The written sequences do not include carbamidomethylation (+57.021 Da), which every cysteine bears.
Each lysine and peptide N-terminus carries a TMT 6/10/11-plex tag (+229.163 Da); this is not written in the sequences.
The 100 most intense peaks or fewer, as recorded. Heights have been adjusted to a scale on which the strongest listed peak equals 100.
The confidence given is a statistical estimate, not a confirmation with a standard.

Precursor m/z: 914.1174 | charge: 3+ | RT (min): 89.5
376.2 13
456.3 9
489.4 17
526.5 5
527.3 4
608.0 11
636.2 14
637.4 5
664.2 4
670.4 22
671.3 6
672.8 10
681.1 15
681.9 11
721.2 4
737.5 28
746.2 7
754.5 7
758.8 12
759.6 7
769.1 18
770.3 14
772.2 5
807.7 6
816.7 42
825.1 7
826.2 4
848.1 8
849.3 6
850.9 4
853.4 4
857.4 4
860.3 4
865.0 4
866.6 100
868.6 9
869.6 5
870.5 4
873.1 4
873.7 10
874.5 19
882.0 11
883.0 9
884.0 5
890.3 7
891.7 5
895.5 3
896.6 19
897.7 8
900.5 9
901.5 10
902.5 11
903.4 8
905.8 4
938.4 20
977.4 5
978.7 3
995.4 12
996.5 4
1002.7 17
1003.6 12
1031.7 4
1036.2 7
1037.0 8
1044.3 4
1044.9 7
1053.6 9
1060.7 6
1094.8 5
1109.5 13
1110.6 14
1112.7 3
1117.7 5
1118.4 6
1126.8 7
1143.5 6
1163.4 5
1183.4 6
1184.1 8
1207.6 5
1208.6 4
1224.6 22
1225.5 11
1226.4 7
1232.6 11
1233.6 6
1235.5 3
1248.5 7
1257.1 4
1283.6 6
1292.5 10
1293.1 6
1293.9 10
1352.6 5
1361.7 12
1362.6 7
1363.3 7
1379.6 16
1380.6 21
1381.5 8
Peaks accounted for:
ion	m/z
y1 +K	376.2
y2 +L	489.4
y3 +F	636.2
y4 +T	737.5
y5 +E	866.6
y6 +E	995.4
y7 +N	1109.5
y8 +D	1224.6
y9 +H	1361.7
y15 2+	1036.2
b2 +PE	456.3
b4 +VD	670.4
b6 +VM	900.5
b9 +CTA	1232.6
b10 +F	1379.6
b11 2+ +H	758.8
b12 2+ +D	816.7
b13 2+ +N	873.7
b15 2+ +EE	1002.7
b9-H2O 2+	608.0
b4 isotope	671.3
y6 isotope	996.5
y8 isotope	1225.5
b9 isotope	1233.6
y9 isotope	1362.6
Likeliest peptide: PEVDVMCTAFHDNEETFLK
Conf.: near certain
Other possibilities: none
PTMs: only the fixed ones
Chemical formula: C115[13C]8H188N26[15N]2O38S2
Monoisotopic mass: 2739.3290 Da
Error: +0.5 ppm
Explained intensity: 44%
Protein: Albumin (ALB, P02768)
Location: 142-160
Protein's organism: Homo sapiens
Precursor neutral mass: 2739.330 Da
Stretches of unproven order: P1-E2, V3-D4, V5-M6, C7-A9

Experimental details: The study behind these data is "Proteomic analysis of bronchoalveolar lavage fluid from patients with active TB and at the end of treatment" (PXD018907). organism=Homo sapiens. Conditions of this sample: material: bronchoalveolar lavage fluid supernatant; mixed groups: active TB pretreatment and end of treatment in one TMT set; extract: albumin and IgG depleted, C18 StageTip fractionated peptides; fraction: fraction 4. Digestion enzyme: trypsin. Instrument = Orbitrap Fusion Lumos; fragmentation = CID. The fragment scans are low resolution (about ±0.5 m/z).